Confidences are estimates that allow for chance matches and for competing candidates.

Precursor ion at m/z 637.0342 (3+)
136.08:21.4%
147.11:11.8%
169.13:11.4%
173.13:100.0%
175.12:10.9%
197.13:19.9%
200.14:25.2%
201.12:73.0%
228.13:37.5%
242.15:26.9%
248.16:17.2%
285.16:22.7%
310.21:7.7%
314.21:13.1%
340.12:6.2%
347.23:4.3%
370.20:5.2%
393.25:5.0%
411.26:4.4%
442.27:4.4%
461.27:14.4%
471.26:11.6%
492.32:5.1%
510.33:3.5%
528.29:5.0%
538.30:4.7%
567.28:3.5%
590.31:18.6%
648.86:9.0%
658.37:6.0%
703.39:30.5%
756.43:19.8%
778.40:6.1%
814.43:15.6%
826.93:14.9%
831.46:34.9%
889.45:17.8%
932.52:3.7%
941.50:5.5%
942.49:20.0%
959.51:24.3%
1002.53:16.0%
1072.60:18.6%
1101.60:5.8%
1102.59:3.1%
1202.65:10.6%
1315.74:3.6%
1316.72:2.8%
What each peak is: 175.12 y(1) +R; 889.45 y(8); 1002.53 y(9) +L; 1101.60 y(10) +V; 1202.65 y(11) +T; 1315.74 y(12) +I; 658.37 y(12) 2+; 756.43 y(14) 2+ +PV; 228.13 b(2) +NL; 285.16 b(3) +G; 200.14 a(2); 310.21 internal IPV; 411.26 internal PVIT; 510.33 internal PVITV
What it could be:
#1 NLGIPVITVLGDSKNNVR	99%
Mods: none
Molecular formula: C83H145N25O26
Monoisotopic mass: 1908.0793 Da
Precursor error: +0.8 ppm
Explained intensity: 25%
Backbone bonds with an ion: 9 of 17
Source protein: Cytoskeleton-associated protein 5 (Ckap5, A2AGT5)
Residues: 941-958
Measured neutral mass: 1908.081 Da
Residues whose order the peaks leave open: N1-L2, P5-V6, G11-V17
Apparently also in the isolation window: SLLQQLENVTK, charge 2, m/z 636.86; its peaks: 147.11 y(1); 201.12 b(2); 248.16 y(2); 314.21 b(3); 347.23 y(3); 442.27 b(4); 461.27 y(4); 590.31 y(5); 703.39 y(6); 831.46 y(7); 959.51 y(8); 1072.60 y(9)

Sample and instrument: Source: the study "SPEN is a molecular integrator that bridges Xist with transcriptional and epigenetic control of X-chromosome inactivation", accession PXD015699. Sample source (organism): Mus musculus. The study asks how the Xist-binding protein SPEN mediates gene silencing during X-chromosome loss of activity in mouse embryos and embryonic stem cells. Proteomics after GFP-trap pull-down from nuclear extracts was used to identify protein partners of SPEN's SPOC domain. The proteins had been digested by trypsin. Spectra were acquired by HCD fragmentation; the instrument was Q Exactive HF-X.